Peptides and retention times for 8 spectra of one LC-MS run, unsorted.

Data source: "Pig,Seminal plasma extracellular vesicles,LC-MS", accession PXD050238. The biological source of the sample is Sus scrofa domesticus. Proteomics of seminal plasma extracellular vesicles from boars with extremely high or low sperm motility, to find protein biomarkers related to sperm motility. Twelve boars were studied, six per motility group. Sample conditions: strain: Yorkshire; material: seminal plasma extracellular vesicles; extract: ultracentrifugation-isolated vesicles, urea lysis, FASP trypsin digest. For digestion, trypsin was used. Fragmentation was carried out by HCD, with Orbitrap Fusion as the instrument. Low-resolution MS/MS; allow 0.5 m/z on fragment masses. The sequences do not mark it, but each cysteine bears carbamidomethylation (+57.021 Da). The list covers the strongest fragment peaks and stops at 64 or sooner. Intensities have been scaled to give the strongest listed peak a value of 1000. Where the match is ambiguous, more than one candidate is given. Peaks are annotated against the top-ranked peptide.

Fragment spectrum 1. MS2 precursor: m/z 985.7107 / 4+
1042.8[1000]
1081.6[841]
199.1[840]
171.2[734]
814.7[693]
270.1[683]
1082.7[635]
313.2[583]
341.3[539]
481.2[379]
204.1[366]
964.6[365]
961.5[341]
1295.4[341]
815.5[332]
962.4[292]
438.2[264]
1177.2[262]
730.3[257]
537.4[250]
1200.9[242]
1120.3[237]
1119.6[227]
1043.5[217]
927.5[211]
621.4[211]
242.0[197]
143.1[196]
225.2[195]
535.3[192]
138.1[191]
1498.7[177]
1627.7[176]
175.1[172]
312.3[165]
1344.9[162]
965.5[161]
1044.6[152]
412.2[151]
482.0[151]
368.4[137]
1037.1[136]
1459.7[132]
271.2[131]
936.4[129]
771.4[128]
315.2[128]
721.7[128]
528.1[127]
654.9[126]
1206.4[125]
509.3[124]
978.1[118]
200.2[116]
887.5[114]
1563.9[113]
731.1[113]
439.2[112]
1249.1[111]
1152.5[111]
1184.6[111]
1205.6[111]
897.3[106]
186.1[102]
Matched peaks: 171.2 -> a2; 175.1 -> y1; 199.1 -> b2; 225.2 -> y3++; 270.1 -> b3; 312.3 -> y2; 341.3 -> b4; 412.2 -> b5; 481.2 -> y8++; 621.4 -> y5; 730.3 -> y13++; 814.7 -> y15++; 961.5 -> y8; 978.1 -> y27+++; 1042.8 -> y29+++; 1081.6 -> y20++; 1119.6 -> y10; 1177.2 -> y33+++; 1200.9 -> y34+++; 1205.6 -> b24++; 1295.4 -> y24++; 1344.9 -> y25++ or b27-H2O++; 1459.7 -> y13; 1627.7 -> y15
Match: VVAAAGDACPPQDVPSKDPGHQDPAPQDSAPQDTAHHR [0.99]
Eluted at 17.3 min

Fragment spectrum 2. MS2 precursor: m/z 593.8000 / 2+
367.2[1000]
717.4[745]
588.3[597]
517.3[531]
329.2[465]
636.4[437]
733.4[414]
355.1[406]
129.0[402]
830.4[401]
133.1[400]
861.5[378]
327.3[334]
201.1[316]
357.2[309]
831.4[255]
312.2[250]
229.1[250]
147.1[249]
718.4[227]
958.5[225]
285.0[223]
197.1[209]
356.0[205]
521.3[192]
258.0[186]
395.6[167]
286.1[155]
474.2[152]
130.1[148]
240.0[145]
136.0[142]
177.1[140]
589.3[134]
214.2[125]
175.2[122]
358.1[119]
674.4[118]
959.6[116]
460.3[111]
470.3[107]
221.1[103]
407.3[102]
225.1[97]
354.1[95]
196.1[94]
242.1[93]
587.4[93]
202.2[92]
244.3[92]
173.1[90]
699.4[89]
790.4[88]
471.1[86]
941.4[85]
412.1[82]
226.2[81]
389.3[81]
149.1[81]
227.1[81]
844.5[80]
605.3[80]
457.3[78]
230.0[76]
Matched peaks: 175.2 -> y1; 201.1 -> a2; 214.2 -> y2-H2O; 229.1 -> b2; 312.2 -> y3-NH3; 329.2 -> y3 or a3; 357.2 -> b3; 460.3 -> y4; 470.3 -> b4; 517.3 -> y5; 588.3 -> y6; 589.3 -> y6 isotope; 699.4 -> a7 or y7-H2O; 717.4 -> y7; 718.4 -> y7 isotope; 830.4 -> y8; 831.4 -> y8 isotope; 958.5 -> y9; 959.6 -> y9 isotope
Match: VEQIEAGMPGR [0.99]
Eluted at 22.9 min

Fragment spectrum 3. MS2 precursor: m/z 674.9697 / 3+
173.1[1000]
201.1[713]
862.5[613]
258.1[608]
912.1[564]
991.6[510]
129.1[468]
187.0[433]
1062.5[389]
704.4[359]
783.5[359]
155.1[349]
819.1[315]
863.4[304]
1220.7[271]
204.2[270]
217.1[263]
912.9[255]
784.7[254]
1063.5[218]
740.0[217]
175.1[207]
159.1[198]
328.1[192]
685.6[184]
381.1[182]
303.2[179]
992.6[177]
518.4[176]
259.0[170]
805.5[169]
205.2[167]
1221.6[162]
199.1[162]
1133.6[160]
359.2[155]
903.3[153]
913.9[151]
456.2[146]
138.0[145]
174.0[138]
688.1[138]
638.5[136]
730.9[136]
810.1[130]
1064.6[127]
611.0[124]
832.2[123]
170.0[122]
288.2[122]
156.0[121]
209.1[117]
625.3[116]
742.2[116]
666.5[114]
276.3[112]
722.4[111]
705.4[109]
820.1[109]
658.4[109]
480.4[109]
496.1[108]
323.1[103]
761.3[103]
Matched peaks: 173.1 -> a2; 175.1 -> y1; 201.1 -> b2; 209.1 -> y3++; 258.1 -> b3; 303.2 -> y2; 359.2 -> a4; 518.4 -> y4; 611.0 -> y12++; 704.4 -> y6; 705.4 -> y6 isotope; 740.0 -> y14++; 783.5 -> y15++; 805.5 -> y7; 810.1 -> y16-H2O++; 819.1 -> y16++; 862.5 -> y8; 863.4 -> y8 isotope; 912.1 -> y18++; 991.6 -> y9; 992.6 -> y9 isotope; 1062.5 -> y10; 1063.5 -> y10 isotope; 1133.6 -> y11; 1220.7 -> y12; 1221.6 -> y12 isotope
Match: AEGEASEESAAEGTGETNKR [0.99]
Eluted at 7.9 min

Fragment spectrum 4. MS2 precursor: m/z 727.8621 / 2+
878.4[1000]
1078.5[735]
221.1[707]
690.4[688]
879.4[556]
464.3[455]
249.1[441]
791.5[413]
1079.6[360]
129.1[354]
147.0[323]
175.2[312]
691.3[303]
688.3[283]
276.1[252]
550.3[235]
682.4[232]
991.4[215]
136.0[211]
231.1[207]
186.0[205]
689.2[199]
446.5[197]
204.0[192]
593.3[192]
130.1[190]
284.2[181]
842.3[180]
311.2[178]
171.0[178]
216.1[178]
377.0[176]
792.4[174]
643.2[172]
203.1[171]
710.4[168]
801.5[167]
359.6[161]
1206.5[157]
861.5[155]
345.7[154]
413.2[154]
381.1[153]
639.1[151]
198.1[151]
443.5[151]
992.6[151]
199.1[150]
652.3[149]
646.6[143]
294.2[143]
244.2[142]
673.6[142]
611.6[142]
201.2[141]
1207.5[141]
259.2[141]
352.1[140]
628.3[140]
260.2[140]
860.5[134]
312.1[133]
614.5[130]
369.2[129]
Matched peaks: 175.2 -> y1; 221.1 -> a2; 231.1 -> b2-H2O; 244.2 -> y2-H2O; 249.1 -> b2; 345.7 -> y6++; 464.3 -> y4 or b4; 593.3 -> y5; 690.4 -> y6; 691.3 -> y6 isotope; 791.5 -> y7; 792.4 -> y7 isotope; 878.4 -> y8; 879.4 -> y8 isotope; 991.4 -> b9 or y9; 1078.5 -> y10; 1079.6 -> y10 isotope; 1206.5 -> y11; 1207.5 -> y11 isotope
Match: TFQSLSTPETTSR [0.99]
Eluted at 24.9 min

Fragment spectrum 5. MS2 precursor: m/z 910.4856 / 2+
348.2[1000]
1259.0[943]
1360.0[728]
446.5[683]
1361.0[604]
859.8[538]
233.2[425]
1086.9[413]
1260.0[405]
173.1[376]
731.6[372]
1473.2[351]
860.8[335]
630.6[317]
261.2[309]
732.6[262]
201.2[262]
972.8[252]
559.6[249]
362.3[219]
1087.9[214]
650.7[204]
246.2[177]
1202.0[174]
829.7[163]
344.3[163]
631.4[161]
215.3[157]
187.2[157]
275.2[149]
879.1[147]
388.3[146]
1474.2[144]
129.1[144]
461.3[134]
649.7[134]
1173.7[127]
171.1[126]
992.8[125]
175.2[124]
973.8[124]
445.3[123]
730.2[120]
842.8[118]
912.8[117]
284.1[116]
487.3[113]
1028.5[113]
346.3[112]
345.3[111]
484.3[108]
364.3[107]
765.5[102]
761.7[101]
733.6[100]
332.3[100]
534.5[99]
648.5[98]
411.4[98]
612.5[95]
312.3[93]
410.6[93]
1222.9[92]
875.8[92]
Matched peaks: 173.1 -> a2; 175.2 -> y1; 201.2 -> b2; 246.2 -> y2; 348.2 -> b3; 446.5 -> y4; 461.3 -> b4; 534.5 -> a5; 559.6 -> y5; 612.5 -> y6-H2O; 630.6 -> y6; 631.4 -> y6 isotope; 731.6 -> y7; 842.8 -> y8-NH3; 859.8 -> y8; 860.8 -> y8 isotope; 972.8 -> y9; 973.8 -> y9 isotope; 1086.9 -> y10; 1087.9 -> y10 isotope; 1173.7 -> b11-NH3; 1202.0 -> y11; 1259.0 -> y12; 1260.0 -> y12 isotope; 1360.0 -> y13; 1361.0 -> y13 isotope; 1473.2 -> y14; 1474.2 -> y14 isotope
Match: TVM[Oxidation]ITGDNLQTAITVAR [0.99]
Eluted at 51.0 min

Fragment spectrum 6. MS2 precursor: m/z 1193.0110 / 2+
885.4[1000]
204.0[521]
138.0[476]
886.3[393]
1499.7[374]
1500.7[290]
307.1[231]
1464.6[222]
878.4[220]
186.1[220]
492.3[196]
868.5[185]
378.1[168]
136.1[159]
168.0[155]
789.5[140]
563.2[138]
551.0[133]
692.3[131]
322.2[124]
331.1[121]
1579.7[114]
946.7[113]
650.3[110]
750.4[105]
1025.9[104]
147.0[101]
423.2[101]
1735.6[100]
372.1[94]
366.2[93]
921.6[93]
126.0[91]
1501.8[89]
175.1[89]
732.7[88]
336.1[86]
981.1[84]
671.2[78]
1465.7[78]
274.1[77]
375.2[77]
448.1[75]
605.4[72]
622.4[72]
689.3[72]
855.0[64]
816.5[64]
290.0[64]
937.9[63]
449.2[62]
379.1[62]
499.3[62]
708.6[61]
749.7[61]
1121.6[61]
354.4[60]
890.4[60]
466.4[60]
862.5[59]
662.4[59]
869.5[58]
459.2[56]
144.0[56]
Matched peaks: 136.1 -> immonium Y; 147.0 -> y1; 290.0 -> y2-NH3; 307.1 -> y2; 336.1 -> b3; 378.1 -> y3; 379.1 -> y3 isotope; 423.2 -> b4; 492.3 -> y4; 563.2 -> y5; 622.4 -> a7; 650.3 -> b7; 689.3 -> b8-H2O; 692.3 -> y6; 732.7 -> y13++; 868.5 -> y16++; 878.4 -> y7; 946.7 -> y18++; 1121.6 -> y9; 1464.6 -> y13; 1465.7 -> y13 isotope; 1579.7 -> y14; 1735.6 -> y16
Match: GYDSAGVGVDGGNDKDWEANACK [0.99]
Eluted at 26.5 min

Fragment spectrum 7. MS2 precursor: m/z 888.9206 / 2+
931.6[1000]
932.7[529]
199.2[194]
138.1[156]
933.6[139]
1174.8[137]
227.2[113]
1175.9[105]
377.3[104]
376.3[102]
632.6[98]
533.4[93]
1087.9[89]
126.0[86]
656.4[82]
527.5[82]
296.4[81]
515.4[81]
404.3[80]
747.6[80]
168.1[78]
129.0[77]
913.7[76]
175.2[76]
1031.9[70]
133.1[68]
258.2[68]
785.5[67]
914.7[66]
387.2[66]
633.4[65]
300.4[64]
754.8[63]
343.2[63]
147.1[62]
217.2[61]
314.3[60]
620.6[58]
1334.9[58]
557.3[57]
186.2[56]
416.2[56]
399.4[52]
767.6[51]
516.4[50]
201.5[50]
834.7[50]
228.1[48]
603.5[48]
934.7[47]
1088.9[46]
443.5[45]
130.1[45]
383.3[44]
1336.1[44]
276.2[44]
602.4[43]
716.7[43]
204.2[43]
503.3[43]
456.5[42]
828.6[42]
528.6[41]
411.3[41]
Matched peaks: 296.4 -> b3-H2O; 314.3 -> b3; 443.5 -> b4; 515.4 -> y4-H2O; 533.4 -> y4; 603.5 -> b5; 632.6 -> y5; 828.6 -> b8-H2O; 834.7 -> y7; 913.7 -> y8-H2O; 931.6 -> y8; 932.7 -> y8 isotope; 1087.9 -> y10; 1088.9 -> y10 isotope; 1174.8 -> y11; 1175.9 -> y11 isotope; 1334.9 -> y12; 1336.1 -> y12 isotope
Match: LLSECSGVPSDVQEEK [0.99]
Eluted at 27.5 min

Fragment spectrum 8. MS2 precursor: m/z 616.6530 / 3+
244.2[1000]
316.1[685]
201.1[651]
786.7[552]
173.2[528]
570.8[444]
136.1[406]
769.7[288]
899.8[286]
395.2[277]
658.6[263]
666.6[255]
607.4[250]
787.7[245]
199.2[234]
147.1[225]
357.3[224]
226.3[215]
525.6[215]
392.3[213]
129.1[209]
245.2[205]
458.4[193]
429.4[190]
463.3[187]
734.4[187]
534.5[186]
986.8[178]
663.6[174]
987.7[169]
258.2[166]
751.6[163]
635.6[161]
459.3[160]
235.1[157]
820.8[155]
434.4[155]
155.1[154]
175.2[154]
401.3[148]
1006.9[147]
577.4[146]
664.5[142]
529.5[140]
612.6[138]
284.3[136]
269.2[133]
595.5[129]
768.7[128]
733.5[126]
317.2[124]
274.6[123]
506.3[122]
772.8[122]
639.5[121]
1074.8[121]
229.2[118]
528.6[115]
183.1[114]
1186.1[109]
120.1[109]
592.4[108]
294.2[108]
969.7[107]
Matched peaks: 129.1 -> y1-H2O; 136.1 -> immonium Y; 147.1 -> y1; 173.2 -> a2; 183.1 -> b2-H2O; 201.1 -> b2; 226.3 -> y2-H2O; 244.2 -> y2; 316.1 -> b3; 357.3 -> y3; 429.4 -> b4; 458.4 -> y4; 529.5 -> y5; 592.4 -> b5; 658.6 -> y6; 734.4 -> b7; 786.7 -> y7; 787.7 -> y7 isotope; 986.8 -> y9
Match: AEDIYAAQSLQEATLPK [0.99]
Eluted at 47.6 min